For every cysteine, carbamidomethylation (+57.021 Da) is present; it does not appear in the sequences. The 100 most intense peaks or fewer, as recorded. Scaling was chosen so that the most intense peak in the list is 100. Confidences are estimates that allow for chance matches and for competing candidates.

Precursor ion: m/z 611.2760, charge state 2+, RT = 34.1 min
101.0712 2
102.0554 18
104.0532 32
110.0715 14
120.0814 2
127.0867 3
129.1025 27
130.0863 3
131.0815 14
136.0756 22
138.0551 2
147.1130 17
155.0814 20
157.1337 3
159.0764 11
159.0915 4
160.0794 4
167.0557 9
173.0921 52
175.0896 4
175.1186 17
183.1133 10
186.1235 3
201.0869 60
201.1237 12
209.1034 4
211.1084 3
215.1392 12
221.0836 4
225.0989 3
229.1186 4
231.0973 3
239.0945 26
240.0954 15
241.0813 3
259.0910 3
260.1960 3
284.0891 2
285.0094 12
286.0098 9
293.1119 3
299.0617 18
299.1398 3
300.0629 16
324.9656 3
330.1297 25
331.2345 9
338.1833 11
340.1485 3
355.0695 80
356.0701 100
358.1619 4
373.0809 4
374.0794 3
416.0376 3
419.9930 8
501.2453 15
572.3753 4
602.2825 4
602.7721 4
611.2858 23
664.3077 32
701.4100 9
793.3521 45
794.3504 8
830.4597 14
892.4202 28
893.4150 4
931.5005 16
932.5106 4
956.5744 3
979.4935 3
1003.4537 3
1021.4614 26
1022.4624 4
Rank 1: AEEVEYYYR
Est. probability: 99%
Competing matches: nothing close
Molecular formula: C56H76N12O19
Calculated mass: 1220.5350 Da
Error: +2.0 ppm
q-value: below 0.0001
Assigned peaks: 201.0869 -> b2 | 173.0921 -> a2 | 793.3521 -> y5 | 664.3077 -> y4 | 892.4202 -> y6 | 1021.4614 -> y7 | 330.1297 -> b3 | 136.0756 -> immonium Y | 102.0554 -> immonium E | 175.1186 -> y1 | 501.2453 -> y3 | 338.1833 -> y2 | 794.3504 -> y5 13C | 1022.4624 -> y7 13C | 358.1619 -> internal EEV | 1003.4537 -> y7-H2O | 340.1485 -> internal EEV-H2O

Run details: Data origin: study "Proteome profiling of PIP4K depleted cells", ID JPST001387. The material is from Homo sapiens. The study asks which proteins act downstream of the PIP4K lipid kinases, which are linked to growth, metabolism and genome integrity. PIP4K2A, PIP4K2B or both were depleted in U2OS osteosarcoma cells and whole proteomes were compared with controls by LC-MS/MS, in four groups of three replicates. enzyme=trypsin. The instrument used was Q Exactive.